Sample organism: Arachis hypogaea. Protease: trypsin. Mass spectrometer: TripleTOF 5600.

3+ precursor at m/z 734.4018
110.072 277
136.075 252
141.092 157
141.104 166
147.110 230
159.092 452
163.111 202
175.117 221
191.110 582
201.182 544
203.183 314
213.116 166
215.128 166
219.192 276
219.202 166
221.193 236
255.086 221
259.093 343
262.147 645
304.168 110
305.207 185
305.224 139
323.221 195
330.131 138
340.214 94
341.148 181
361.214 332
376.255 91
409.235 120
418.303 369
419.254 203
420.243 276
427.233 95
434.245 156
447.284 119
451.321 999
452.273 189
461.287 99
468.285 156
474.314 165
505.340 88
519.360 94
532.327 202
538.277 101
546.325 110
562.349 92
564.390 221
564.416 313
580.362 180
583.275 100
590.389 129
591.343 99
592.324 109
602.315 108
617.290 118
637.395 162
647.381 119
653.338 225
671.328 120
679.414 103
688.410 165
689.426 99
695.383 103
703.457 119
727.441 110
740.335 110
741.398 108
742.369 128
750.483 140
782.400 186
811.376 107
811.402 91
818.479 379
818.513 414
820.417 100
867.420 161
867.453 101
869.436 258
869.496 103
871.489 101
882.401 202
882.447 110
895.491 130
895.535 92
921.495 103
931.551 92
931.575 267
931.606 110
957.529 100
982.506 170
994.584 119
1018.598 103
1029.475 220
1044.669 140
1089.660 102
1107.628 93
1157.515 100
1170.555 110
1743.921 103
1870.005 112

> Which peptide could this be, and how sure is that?
1. (itraq8)-LTALDLIQFAASDEHPR	firm

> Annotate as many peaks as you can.
175.117	y1
409.235	y3
538.277	y4
740.335	y6
811.376	y7
882.401	y8
1029.475	y9
1157.515	y10
418.303	b1
590.389	b3
703.457	b4
818.479	b5
931.575	b6
1044.669	b7
110.072	immonium H

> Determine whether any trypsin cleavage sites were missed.
No missed sites.

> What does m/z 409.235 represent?
What appears at m/z 409.235 is y3, namely the last 3 residues (HPR), charge 1+.

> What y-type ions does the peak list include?
y1, y3, y4, y6, y7, y8, y9 and y10.